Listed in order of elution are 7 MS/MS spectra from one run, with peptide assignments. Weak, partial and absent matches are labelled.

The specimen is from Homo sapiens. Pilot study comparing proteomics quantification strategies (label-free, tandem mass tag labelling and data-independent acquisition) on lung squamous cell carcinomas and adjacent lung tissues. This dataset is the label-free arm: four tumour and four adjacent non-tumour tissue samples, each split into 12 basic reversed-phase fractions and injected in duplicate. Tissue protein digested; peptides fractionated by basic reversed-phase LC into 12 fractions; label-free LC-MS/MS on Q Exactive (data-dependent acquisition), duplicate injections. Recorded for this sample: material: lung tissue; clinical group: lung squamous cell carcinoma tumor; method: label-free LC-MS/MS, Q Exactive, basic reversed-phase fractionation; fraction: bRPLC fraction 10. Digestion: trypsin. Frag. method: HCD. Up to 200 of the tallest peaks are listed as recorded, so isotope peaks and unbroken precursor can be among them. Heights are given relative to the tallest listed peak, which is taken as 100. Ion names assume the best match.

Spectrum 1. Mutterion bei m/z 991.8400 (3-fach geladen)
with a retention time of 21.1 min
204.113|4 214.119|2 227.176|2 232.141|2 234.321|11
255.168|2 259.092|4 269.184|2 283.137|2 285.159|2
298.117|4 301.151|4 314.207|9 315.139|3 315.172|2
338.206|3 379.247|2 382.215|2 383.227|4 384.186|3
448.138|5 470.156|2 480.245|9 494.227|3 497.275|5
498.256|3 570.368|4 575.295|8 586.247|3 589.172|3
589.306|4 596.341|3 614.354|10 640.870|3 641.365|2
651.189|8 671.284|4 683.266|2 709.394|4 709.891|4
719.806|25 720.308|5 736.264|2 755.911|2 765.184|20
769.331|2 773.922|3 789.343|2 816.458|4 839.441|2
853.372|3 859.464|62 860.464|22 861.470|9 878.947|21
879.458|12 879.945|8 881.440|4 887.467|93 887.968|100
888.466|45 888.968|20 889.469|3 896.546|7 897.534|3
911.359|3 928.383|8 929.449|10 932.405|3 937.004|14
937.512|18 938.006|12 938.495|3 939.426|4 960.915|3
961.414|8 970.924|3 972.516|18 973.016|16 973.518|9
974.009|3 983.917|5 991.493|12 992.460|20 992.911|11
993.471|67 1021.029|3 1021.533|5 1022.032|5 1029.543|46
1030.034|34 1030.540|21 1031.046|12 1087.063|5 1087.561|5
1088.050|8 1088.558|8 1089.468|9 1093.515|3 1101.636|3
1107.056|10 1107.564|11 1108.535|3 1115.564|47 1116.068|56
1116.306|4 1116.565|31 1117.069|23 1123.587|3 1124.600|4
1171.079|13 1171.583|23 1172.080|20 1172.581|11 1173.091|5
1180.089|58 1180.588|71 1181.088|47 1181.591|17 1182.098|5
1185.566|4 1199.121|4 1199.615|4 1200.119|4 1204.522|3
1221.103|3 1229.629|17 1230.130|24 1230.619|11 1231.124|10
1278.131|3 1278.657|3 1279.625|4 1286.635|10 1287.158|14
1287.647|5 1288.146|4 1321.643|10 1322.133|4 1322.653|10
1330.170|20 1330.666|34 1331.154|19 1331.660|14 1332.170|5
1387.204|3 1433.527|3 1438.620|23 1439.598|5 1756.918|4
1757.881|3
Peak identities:
| m/z | ion |
|---|---|
| 232.141 | y2 |
| 570.368 | y5 |
| 896.546 | y8 |
| 640.870 | y11++ |
| 709.394 | y12++ |
| 887.467 | y15++ |
| 937.004 | y16++ |
| 972.516 | y17++ |
| 1029.543 | y18++ |
| 1087.063 | y19++ |
| 1115.564 | y20++ |
| 1180.089 | y21++ |
| 1229.629 | y22++ |
| 1286.635 | y23++ |
| 1330.170 | y24++ |
| 314.207 | b3 |
| 614.354 | b6 |
| 1756.918 | y15-NH3 |
| 878.947 | y15-NH3++ |
| 1021.029 | y18-NH3++ |
| 1107.056 | y20-NH3++ |
| 1171.079 | y21-H2O++ |
| 1171.583 | y21-NH3++ |
| 1221.103 | y22-NH3++ |
| 1278.131 | y23-NH3++ |
| 1321.643 | y24-NH3++ |
| 383.227 | b4-H2O |
| 497.275 | b5-H2O |
| 498.256 | b5-NH3 |
| 596.341 | b6-H2O |
| 1278.657 | b13-H2O |
| 1279.625 | b13-NH3 |
| 214.119 | int(NV) |
| 227.176 | int(LL) |
| 301.151 | int(SNV) |
| 709.891 | y12++ isotope |
| 887.968 | y15++ isotope |
| 888.466 | y15++ 2nd isotope |
| 888.968 | y15++ 3rd isotope |
| 937.512 | y16++ isotope |
| 973.016 | y17++ isotope |
| 973.518 | y17++ 2nd isotope |
| 1021.533 | y18-NH3++ isotope |
| 1022.032 | y18-NH3++ 2nd isotope |
| 1087.561 | y19++ isotope |
| 1107.564 | y20-NH3++ isotope |
| 1116.068 | y20++ isotope |
| 1116.565 | y20++ 2nd isotope |
| 1117.069 | y20++ 3rd isotope |
| 1172.080 | y21-NH3++ isotope |
| 1172.581 | y21-NH3++ 2nd isotope |
| 1173.091 | y21-NH3++ 3rd isotope |
| 1180.588 | y21++ isotope |
| 1181.088 | y21++ 2nd isotope |
| 1181.591 | y21++ 3rd isotope |
| 1230.130 | y22++ isotope |
| 1330.666 | y24++ isotope |
Likeliest peptide: SLLSNVEGDNAVPMQHNNRPTQPLKGR isolated at M+1 (confidence 90%)
Mods: none; Share of listed intensity explained: 59%; Residues whose order the peaks leave open: S1-L3, P13-Q15, N17-R19, P20-Q22, P23-K25, G26-R27

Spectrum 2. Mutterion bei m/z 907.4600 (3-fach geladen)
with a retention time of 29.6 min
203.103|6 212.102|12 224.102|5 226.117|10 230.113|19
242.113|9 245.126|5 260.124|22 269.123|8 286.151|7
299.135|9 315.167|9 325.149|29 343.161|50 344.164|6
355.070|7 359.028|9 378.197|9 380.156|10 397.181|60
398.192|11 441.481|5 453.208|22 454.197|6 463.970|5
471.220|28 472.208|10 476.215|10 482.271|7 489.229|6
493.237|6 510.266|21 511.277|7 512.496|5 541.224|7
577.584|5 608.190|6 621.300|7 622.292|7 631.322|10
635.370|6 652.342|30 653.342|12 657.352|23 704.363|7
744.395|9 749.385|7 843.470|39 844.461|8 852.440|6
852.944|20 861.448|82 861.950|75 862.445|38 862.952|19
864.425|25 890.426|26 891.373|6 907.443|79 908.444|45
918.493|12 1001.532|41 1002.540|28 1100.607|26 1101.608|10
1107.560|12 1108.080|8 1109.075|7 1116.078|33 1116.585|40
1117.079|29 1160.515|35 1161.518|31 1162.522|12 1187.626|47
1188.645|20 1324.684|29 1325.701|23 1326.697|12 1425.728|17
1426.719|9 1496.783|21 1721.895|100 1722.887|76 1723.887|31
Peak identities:
| m/z | ion |
|---|---|
| 631.322 | y5 |
| 744.395 | y6 |
| 843.470 | y7 |
| 1001.532 | y9 |
| 1100.607 | y10 |
| 1187.626 | y11 |
| 1324.684 | y12 |
| 1425.728 | y13 |
| 1496.783 | y14 |
| 1721.895 | y16 |
| 861.448 | y16++ |
| 1116.078 | y21++ |
| 260.124 | b3 |
| 489.229 | b5 |
| 286.151 | y2-NH3 |
| 704.363 | y13-H2O++ |
| 852.440 | y16-H2O++ |
| 852.944 | y16-NH3++ |
| 1107.560 | y21-NH3++ |
| 242.113 | b3-H2O |
| 343.161 | b4-H2O |
| 471.220 | b5-H2O |
| 472.208 | b5-NH3 |
| 203.103 | int(TT) |
| 212.102 | int(PN) |
| 226.117 | int(QP) |
| 230.113 | int(TQ) |
| 269.123 | int(PNG) |
| 397.181 | int(QPNG) |
| 510.266 | int(PNGQI) |
| 622.292 | int(PQATHS) |
| 344.164 | b4-H2O isotope |
| 861.950 | y16++ isotope |
| 862.445 | y16++ 2nd isotope |
| 862.952 | y16++ 3rd isotope |
| 1002.540 | y9 isotope |
| 1101.608 | y10 isotope |
| 1116.585 | y21++ isotope |
| 1117.079 | y21++ 2nd isotope |
| 1426.719 | y13 isotope |
| 1722.887 | y16 isotope |
| 1723.887 | y16 2nd isotope |
Likeliest peptide: TGTTQPNGQIPQATHSVSAVLQEAQR isolated at M+1 (confidence 75%); or TGTTQPN(deam)GQIPQATHSVSAVLQEAQR (confidence 15%); or something else (confidence 10%)

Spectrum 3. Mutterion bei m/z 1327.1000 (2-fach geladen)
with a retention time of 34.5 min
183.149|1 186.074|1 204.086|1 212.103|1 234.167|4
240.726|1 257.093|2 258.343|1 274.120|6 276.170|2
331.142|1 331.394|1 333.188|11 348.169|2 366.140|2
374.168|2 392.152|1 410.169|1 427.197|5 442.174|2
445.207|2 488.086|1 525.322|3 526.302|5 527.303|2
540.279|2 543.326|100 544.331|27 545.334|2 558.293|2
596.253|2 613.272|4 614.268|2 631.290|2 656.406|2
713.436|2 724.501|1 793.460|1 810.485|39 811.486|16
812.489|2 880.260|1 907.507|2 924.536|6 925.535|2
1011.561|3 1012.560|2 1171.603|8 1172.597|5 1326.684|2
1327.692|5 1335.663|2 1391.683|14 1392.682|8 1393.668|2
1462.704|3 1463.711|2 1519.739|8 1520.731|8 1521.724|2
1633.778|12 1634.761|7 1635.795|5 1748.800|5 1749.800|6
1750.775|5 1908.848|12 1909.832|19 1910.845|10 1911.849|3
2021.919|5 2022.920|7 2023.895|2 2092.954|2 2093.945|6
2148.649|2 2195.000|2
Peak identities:
| m/z | ion |
|---|---|
| 276.170 | y2 |
| 333.188 | y3 |
| 543.326 | y5 |
| 656.406 | y6 |
| 713.436 | y7 |
| 810.485 | y8 |
| 924.536 | y9 |
| 1011.561 | y10 |
| 1171.603 | y11 |
| 1391.683 | y13 |
| 1462.704 | y14 |
| 1519.739 | y15 |
| 1633.778 | y16 |
| 1748.800 | y17 |
| 1908.848 | y18 |
| 2021.919 | y19 |
| 2092.954 | y20 |
| 274.120 | b2 |
| 331.142 | b3 |
| 631.290 | b6 |
| 525.322 | y5-H2O |
| 526.302 | y5-NH3 |
| 793.460 | y8-NH3 |
| 907.507 | y9-NH3 |
| 442.174 | b4-NH3 |
| 613.272 | b6-H2O |
| 614.268 | b6-NH3 |
| 212.103 | int(NP) |
| 374.168 | int(SGQT) |
| 527.303 | y5-NH3 isotope |
| 544.331 | y5 isotope |
| 545.334 | y5 2nd isotope |
| 811.486 | y8 isotope |
| 812.489 | y8 2nd isotope |
| 925.535 | y9 isotope |
| 1012.560 | y10 isotope |
| 1172.597 | y11 isotope |
| 1392.682 | y13 isotope |
| 1463.711 | y14 isotope |
| 1520.731 | y15 isotope |
| 1521.724 | y15 2nd isotope |
| 1749.800 | y17 isotope |
| 2022.920 | y19 isotope |
| 2093.945 | y20 isotope |
Likeliest peptide: WSGQTAIC(cam)DNGAGYC(cam)SNPGIPIGTR isolated at M+1 (confidence 90%)
Mods: carbamidomethylation on C8 and carbamidomethylation on C15; Share of listed intensity explained: 78%; Residues whose order the peaks leave open: W1-S2, Q4-T5, G13-Y14, P21-I22, T24-R25

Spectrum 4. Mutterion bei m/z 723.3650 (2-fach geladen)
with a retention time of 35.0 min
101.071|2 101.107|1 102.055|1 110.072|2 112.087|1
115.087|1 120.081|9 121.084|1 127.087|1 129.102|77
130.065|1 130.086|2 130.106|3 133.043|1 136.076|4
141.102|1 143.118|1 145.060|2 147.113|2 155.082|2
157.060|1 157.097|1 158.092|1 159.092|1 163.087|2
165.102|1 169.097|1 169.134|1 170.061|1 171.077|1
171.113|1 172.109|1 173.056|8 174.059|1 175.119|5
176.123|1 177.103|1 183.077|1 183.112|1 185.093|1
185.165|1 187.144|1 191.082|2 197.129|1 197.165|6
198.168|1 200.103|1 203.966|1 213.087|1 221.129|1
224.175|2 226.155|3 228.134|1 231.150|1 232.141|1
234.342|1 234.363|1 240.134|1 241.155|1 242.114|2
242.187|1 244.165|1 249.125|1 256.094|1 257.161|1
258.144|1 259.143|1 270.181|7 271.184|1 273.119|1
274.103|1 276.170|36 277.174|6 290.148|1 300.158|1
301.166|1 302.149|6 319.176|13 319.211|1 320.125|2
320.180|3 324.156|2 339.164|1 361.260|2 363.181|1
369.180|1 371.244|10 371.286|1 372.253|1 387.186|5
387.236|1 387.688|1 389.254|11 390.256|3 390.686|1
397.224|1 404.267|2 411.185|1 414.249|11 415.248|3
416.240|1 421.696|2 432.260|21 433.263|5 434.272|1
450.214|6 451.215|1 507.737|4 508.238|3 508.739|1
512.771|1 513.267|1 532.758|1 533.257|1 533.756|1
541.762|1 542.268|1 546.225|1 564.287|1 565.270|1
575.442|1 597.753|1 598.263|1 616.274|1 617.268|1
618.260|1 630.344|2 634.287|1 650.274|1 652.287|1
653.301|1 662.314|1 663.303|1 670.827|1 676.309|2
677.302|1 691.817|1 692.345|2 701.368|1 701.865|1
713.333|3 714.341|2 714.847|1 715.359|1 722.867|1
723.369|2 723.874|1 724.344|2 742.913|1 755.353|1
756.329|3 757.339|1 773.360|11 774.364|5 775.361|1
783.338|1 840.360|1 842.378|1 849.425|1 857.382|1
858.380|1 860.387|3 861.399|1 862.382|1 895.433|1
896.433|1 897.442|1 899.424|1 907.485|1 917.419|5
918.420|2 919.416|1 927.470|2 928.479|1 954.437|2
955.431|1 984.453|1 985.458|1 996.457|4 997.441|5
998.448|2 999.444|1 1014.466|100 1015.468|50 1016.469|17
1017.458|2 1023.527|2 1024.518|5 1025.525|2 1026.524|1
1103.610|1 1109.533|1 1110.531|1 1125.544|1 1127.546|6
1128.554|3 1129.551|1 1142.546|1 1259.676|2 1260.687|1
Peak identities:
| m/z | ion |
|---|---|
| 175.119 | y1 |
| 232.141 | y2 |
| 363.181 | y3 |
| 450.214 | y4 |
| 676.309 | y6 |
| 773.360 | y7 |
| 387.186 | y7++ |
| 860.387 | y8 |
| 917.419 | y9 |
| 1014.466 | y10 |
| 507.737 | y10++ |
| 1127.546 | y11 |
| 191.082 | b1 |
| 319.176 | b2 |
| 432.260 | b3 |
| 158.092 | y1-NH3 |
| 755.353 | y7-H2O |
| 756.329 | y7-NH3 |
| 842.378 | y8-H2O |
| 421.696 | y8-H2O++ |
| 996.457 | y10-H2O |
| 997.441 | y10-NH3 |
| 1109.533 | y11-H2O |
| 301.166 | b2-H2O |
| 302.149 | b2-NH3 |
| 414.249 | b3-H2O |
| 163.087 | a1 |
| 404.267 | a3 |
| 723.369 | parent++ |
| 127.087 | int(PG-CO) |
| 145.060 | int(GS) |
| 155.082 | int(PG) |
| 157.097 | int(SP-CO) |
| 185.093 | int(SP) |
| 242.114 | int(PGS) |
| 242.187 | int(KI) |
| 324.156 | int(PPE) |
| 339.164 | int(PGSP) |
| 411.185 | int(SPPE) |
| 101.107 | Imm-K |
| 102.055 | Imm-E |
| 112.087 | Imm-R-NH3 |
| 120.081 | Imm-F |
| 121.084 | Imm-F isotope |
| 176.123 | y1 isotope |
| 320.180 | b2 isotope |
| 387.688 | y7++ isotope |
| 415.248 | b3-H2O isotope |
| 433.263 | b3 isotope |
| 451.215 | y4 isotope |
| 508.238 | y10++ isotope |
| 508.739 | y10++ 2nd isotope |
| 723.874 | parent++ isotope |
| 757.339 | y7-NH3 isotope |
| 774.364 | y7 isotope |
| 775.361 | y7 2nd isotope |
| 918.420 | y9 isotope |
| 919.416 | y9 2nd isotope |
| 998.448 | y10-NH3 isotope |
| 999.444 | y10-NH3 2nd isotope |
| 1015.468 | y10 isotope |
| 1016.469 | y10 2nd isotope |
| 1110.531 | y11-H2O isotope |
| 1128.554 | y11 isotope |
| 1129.551 | y11 2nd isotope |
Likeliest peptide: (carb)-FKIPGSPPESMGR (confidence 99%)
Mods: carbamylation on the N-terminus; Share of listed intensity explained: 56%; Residues whose order the peaks leave open: P8-E9

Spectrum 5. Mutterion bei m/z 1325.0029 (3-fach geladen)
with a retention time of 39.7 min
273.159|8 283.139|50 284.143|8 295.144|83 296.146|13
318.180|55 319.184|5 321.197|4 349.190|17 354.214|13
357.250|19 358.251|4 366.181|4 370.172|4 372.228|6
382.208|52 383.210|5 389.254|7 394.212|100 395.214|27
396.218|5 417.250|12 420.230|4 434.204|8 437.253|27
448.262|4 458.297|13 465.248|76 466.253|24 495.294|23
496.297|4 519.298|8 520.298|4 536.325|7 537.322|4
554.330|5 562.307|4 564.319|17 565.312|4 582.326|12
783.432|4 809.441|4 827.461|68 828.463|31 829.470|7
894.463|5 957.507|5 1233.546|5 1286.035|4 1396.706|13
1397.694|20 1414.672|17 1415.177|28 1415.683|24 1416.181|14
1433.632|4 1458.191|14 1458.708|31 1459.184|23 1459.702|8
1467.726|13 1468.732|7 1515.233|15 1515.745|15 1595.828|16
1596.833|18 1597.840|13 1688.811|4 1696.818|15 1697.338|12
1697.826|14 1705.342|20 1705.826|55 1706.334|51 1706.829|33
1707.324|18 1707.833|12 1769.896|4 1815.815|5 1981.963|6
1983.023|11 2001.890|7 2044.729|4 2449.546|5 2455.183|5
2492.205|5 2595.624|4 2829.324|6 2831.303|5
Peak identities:
| m/z | ion |
|---|---|
| 357.250 | y3 |
| 458.297 | y4 |
| 827.461 | y8 |
| 1396.706 | y14 |
| 1467.726 | y15 |
| 1595.828 | y16 |
| 1414.672 | y29++ |
| 1458.191 | y30++ |
| 1705.342 | y35++ |
| 295.144 | b2 |
| 394.212 | b3 |
| 465.248 | b4 |
| 564.319 | b5 |
| 809.441 | y8-H2O |
| 1696.818 | y35-NH3++ |
| 437.253 | a4 |
| 536.325 | a5 |
| 283.139 | int(PGQ) |
| 318.180 | int(FVA) |
| 354.214 | int(KAGP) |
| 370.172 | int(PGSQ) |
| 382.208 | int(VPGQ) |
| 417.250 | int(FVAV) |
| 495.294 | int(PGQVI) |
| 582.326 | int(PGQVIS) |
| 284.143 | int(PGQ) isotope |
| 296.146 | b2 isotope |
| 319.184 | int(FVA) isotope |
| 358.251 | y3 isotope |
| 383.210 | int(VPGQ) isotope |
| 395.214 | b3 isotope |
| 396.218 | b3 2nd isotope |
| 466.253 | b4 isotope |
| 496.297 | int(PGQVI) isotope |
| 828.463 | y8 isotope |
| 829.470 | y8 2nd isotope |
| 1415.177 | y29++ isotope |
| 1415.683 | y29++ 2nd isotope |
| 1416.181 | y29++ 3rd isotope |
| 1468.732 | y15 isotope |
| 1596.833 | y16 isotope |
| 1597.840 | y16 2nd isotope |
Likeliest peptide: FFVAVPGQVISPQSSSSGTDLTGDKAGPSAQEPGSQTPLK (confidence 90%)
Mods: none; Share of listed intensity explained: 66%; Residues whose order the peaks leave open: P6-I10, P12-D24, G27-E32, P33-Q36, P38-K40

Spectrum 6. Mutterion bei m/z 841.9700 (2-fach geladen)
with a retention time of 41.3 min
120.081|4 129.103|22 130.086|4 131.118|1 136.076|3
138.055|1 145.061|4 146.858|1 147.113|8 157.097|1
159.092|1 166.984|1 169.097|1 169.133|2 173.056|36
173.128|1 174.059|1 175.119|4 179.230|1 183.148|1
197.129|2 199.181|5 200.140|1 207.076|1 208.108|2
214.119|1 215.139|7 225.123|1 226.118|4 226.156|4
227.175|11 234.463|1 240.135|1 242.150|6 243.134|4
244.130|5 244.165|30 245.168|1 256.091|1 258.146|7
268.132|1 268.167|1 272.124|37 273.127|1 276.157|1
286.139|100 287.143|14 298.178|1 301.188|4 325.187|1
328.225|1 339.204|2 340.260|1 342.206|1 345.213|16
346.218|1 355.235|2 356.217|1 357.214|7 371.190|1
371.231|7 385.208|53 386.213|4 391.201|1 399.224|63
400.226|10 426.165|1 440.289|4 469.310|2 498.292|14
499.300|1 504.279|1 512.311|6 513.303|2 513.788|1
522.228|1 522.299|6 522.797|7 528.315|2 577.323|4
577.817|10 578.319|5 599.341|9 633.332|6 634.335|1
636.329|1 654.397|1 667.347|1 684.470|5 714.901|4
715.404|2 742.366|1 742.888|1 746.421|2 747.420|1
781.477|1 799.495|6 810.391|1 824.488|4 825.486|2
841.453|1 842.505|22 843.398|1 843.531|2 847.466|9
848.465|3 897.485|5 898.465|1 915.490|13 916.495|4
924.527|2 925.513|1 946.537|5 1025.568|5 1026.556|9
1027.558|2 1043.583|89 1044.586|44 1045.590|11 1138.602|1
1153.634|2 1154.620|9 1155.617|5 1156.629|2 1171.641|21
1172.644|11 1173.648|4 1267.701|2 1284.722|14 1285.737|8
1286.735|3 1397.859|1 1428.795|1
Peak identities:
| m/z | ion |
|---|---|
| 147.113 | y1 |
| 276.157 | y2 |
| 633.332 | y5 |
| 746.421 | y6 |
| 847.466 | y7 |
| 946.537 | y8 |
| 1043.583 | y9 |
| 522.299 | y9++ |
| 1171.641 | y10 |
| 1284.722 | y11 |
| 173.056 | b1 |
| 286.139 | b2 |
| 399.224 | b3 |
| 512.311 | b4 |
| 129.103 | y1-H2O |
| 130.086 | y1-NH3 |
| 1025.568 | y9-H2O |
| 1026.556 | y9-NH3 |
| 513.788 | y9-NH3++ |
| 1153.634 | y10-H2O |
| 1154.620 | y10-NH3 |
| 577.323 | y10-H2O++ |
| 577.817 | y10-NH3++ |
| 1267.701 | y11-NH3 |
| 268.132 | b2-H2O |
| 145.061 | a1 |
| 258.146 | a2 |
| 371.231 | a3 |
| 169.133 | int(PV-CO) |
| 197.129 | int(PV) |
| 199.181 | int(LL-CO) |
| 215.139 | int(TI) |
| 226.118 | int(QP) |
| 227.175 | int(LL) |
| 242.150 | int(LQ) |
| 298.178 | int(PVT) |
| 325.187 | int(QPV) |
| 339.204 | int(LQP) |
| 340.260 | int(LLL) |
| 355.235 | int(LLQ) |
| 498.292 | int(PVTIS) |
| 654.397 | int(PVTISR) |
| 174.059 | b1 isotope |
| 287.143 | b2 isotope |
| 400.226 | b3 isotope |
| 499.300 | int(PVTIS) isotope |
| 522.797 | y9++ isotope |
| 578.319 | y10-NH3++ isotope |
| 634.335 | y5 isotope |
| 747.420 | y6 isotope |
| 848.465 | y7 isotope |
| 1027.558 | y9-NH3 isotope |
| 1044.586 | y9 isotope |
| 1045.590 | y9 2nd isotope |
| 1155.617 | y10-NH3 isotope |
| 1156.629 | y10-NH3 2nd isotope |
| 1172.644 | y10 isotope |
| 1173.648 | y10 2nd isotope |
Likeliest peptide: (carb)-ELLLQPVTISRNEK (confidence 90%)
Mods: carbamylation on the N-terminus; Share of listed intensity explained: 66%; Residues whose order the peaks leave open: S10-N12

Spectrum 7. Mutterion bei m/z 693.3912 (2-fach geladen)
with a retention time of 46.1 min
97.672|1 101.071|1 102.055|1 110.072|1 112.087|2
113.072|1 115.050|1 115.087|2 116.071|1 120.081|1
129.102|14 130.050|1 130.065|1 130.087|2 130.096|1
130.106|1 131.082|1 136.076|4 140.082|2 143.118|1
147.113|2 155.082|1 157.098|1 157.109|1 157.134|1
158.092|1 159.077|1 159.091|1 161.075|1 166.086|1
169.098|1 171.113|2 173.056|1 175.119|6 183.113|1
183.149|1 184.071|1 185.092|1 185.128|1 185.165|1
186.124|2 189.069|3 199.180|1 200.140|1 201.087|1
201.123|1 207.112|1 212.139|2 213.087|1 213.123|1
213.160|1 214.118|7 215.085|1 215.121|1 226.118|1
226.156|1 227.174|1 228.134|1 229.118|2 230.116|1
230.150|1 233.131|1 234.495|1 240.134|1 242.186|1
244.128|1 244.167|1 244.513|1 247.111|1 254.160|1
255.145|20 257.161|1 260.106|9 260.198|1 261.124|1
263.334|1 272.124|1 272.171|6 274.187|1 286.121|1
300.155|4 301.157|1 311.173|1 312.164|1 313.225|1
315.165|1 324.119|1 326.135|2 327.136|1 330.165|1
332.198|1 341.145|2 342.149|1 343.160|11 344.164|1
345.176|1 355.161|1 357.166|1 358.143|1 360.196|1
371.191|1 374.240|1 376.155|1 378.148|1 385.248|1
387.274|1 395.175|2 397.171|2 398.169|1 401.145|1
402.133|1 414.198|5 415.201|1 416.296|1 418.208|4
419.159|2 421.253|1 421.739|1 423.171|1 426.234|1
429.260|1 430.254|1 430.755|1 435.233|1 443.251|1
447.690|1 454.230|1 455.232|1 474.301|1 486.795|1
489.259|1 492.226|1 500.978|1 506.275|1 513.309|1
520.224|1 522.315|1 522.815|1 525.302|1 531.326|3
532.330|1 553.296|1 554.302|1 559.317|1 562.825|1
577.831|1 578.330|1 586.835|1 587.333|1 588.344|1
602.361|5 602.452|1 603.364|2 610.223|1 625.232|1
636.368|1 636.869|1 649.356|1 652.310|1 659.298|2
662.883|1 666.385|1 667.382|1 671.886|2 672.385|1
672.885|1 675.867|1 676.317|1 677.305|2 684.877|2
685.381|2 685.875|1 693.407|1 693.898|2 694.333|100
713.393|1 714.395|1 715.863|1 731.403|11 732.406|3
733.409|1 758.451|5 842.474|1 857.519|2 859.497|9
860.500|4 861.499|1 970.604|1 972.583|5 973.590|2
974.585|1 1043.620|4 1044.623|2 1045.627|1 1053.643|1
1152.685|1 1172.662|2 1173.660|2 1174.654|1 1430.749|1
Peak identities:
| m/z | ion |
|---|---|
| 175.119 | y1 |
| 274.187 | y2 |
| 387.274 | y3 |
| 474.301 | y4 |
| 531.326 | y5 |
| 602.361 | y6 |
| 731.403 | y7 |
| 859.497 | y8 |
| 430.254 | y8++ |
| 972.583 | y9 |
| 486.795 | y9++ |
| 1043.620 | y10 |
| 522.315 | y10++ |
| 1172.662 | y11 |
| 586.835 | y11++ |
| 636.368 | y12++ |
| 115.050 | b1 |
| 214.118 | b2 |
| 343.160 | b3 |
| 414.198 | b4 |
| 157.109 | y1-H2O |
| 158.092 | y1-NH3 |
| 257.161 | y2-NH3 |
| 513.309 | y5-H2O |
| 713.393 | y7-H2O |
| 842.474 | y8-NH3 |
| 421.739 | y8-NH3++ |
| 577.831 | y11-H2O++ |
| 186.124 | a2 |
| 315.165 | a3 |
| 684.877 | parent-NH3++ |
| 300.155 | int(VEA) |
| 313.225 | int(ALK) |
| 102.055 | Imm-E |
| 112.087 | Imm-R-NH3 |
| 215.121 | b2 isotope |
| 301.157 | int(VEA) isotope |
| 344.164 | b3 isotope |
| 415.201 | b4 isotope |
| 430.755 | y8++ isotope |
| 522.815 | y10++ isotope |
| 532.330 | y5 isotope |
| 578.330 | y11-H2O++ isotope |
| 587.333 | y11++ isotope |
| 603.364 | y6 isotope |
| 636.869 | y12++ isotope |
| 685.381 | parent-NH3++ isotope |
| 714.395 | y7-H2O isotope |
| 732.406 | y7 isotope |
| 733.409 | y7 2nd isotope |
| 860.500 | y8 isotope |
| 861.499 | y8 2nd isotope |
| 973.590 | y9 isotope |
| 974.585 | y9 2nd isotope |
| 1044.623 | y10 isotope |
| 1045.627 | y10 2nd isotope |
| 1173.660 | y11 isotope |
| 1174.654 | y11 2nd isotope |
Likeliest peptide: (carb)-AVEALKEAGSIVR (confidence 99%)
Mods: carbamylation on the N-terminus; Share of listed intensity explained: 32%; Residues whose order the peaks leave open: none